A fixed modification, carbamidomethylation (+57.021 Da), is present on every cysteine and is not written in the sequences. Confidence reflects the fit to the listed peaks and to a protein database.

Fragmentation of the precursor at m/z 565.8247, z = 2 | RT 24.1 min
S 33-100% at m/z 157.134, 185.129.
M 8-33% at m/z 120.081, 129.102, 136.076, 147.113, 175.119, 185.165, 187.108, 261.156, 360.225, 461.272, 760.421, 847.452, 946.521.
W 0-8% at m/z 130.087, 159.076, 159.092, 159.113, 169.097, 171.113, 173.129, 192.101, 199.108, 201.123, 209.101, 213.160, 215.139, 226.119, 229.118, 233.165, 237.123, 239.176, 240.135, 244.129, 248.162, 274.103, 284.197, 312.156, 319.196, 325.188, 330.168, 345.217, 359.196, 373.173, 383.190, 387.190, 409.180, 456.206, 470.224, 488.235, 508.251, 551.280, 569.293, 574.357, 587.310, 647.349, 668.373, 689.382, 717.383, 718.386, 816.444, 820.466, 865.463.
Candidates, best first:
- ALVSADITVNK, probability 0.99
Molecular formula: C49H87N13O17
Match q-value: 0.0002
Order taken from the database: A1-L2
Peak identities:
m/z 129.102: y1-18
m/z 130.087: y1-17
m/z 147.113: y1
m/z 157.134: a2
m/z 159.076: int SA
m/z 159.113: int VS-28
m/z 169.097: int VS-18
m/z 173.129: int TV-28
m/z 185.129: b2
m/z 185.165: int LV-28
m/z 187.108: int VS
m/z 201.123: int TV
m/z 213.160: int LV
m/z 215.139: int IT
m/z 229.118: int DI
m/z 244.129: y2-17
m/z 261.156: y2
m/z 274.103: int SAD
m/z 284.197: b3
m/z 312.156: int DIT-18
m/z 330.168: int DIT
m/z 360.225: y3
m/z 373.173: int VSAD
m/z 387.190: int SADI
m/z 461.272: y4
m/z 574.357: y5
m/z 689.382: y6
m/z 760.421: y7
m/z 847.452: y8
m/z 946.521: y9

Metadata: Protein cleavage by trypsin. Run on Q Exactive HF, fragmented with HCD.